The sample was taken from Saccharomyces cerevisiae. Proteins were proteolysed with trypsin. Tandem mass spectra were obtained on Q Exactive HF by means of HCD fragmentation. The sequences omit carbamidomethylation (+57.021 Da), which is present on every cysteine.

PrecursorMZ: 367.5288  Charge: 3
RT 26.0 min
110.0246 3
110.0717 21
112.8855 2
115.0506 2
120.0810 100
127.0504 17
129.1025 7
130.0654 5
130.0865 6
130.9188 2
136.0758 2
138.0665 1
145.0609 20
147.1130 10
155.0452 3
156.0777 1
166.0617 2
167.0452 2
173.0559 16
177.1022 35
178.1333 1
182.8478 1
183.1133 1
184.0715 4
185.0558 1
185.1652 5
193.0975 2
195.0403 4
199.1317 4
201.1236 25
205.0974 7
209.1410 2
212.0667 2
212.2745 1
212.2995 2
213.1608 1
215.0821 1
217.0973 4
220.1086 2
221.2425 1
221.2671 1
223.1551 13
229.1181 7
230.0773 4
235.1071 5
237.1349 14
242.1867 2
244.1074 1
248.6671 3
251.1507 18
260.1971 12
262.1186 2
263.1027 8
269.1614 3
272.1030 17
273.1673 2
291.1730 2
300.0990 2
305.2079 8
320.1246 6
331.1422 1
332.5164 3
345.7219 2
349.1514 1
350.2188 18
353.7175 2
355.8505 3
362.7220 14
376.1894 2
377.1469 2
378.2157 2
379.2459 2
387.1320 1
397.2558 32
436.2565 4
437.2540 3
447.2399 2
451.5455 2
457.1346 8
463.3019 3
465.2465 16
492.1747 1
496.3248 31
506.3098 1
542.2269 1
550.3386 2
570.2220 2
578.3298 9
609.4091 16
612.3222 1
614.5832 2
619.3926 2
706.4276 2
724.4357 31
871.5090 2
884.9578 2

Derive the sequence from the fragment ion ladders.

The neutral mass of the precursor (m/z 367.5288, 3+) is 1099.565 Da.

y ladder (C-terminus first), start = water + proton (19.018):
y1 147.1130: +128.0952 = K
y2 260.1971: +113.0841 = L/I
y3 397.2558: +137.0587 = H
y4 496.3248: +99.0690 = V
y5 609.4091: +113.0843 = L/I
y6 724.4357: +115.0266 = D
y7 871.5090: +147.0733 = F
Remainder from the last y ion to MH+: 229.06 = a gap, perhaps D + N

b ladder as read from the N-terminus, with a proton (1.007) as the base:
b2 173.0559: +172.0486 = a gap, perhaps D + G
b3 230.0773: +57.0214 = G
b4 377.1469: +147.0696 = F
b5 492.1747: +115.0278 = D

Reading, N- to C-terminus: [172.0486 Da]GFDLVHLK (unresolved stretches are given as masses). Read L as L or I.

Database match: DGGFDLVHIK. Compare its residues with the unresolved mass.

DG weighs 172.048, for the gap of 172.0486.
Calculated mass 1099.566 Da; observed 1099.565 Da.

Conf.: 0.99
Matched peaks:
| m/z | ion |
|---|---|
| 120.0810 | Imm-F |
| 177.1022 | int GF-CO |
| 397.2558 | y3 |
| 724.4357 | y6 |
| 496.3248 | y4 |
| 201.1236 | int DL-CO |
| 110.0717 | Imm-H |
| 145.0609 | a2 |
| 251.1507 | int HI |
| 350.2188 | int LVH |
| 173.0559 | b2 |
| 465.2465 | int DLVH |
| 609.4091 | y5 |
| 237.1349 | int VH |
| 362.7220 | y6++ |
| 223.1551 | int HI-CO |
| 260.1971 | y2 |
| 147.1130 | y1 |
| 263.1027 | int FD |
| 305.2079 | y5++ |
| 205.0974 | int GF |
| 129.1025 | y1-H2O |
| 229.1181 | int DL |
| 320.1246 | int GFD |
| 130.0865 | y1-NH3 |
| 235.1071 | int FD-CO |
| 185.1652 | int LV-CO |
| 230.0773 | b3 |
| 199.1317 | y3++ |
| 436.2565 | y7++ |
| 155.0452 | b2-H2O |
| 463.3019 | int LVHI |
| 248.6671 | y4++ |
| 353.7175 | y6-H2O++ |
| 377.1469 | b4 |
| 212.0667 | b3-H2O |
| 115.0506 | int GG |
| 242.1867 | y2-H2O |
| 262.1186 | int GGF |
| 376.1894 | int FDL |
| 291.1730 | y7+++ |
| 379.2459 | y3-H2O |
| 871.5090 | y7 |
| 706.4276 | y6-H2O |
| 209.1410 | int VH-CO |
| 492.1747 | b5 |
| 213.1608 | int LV |
| 349.1514 | a4 |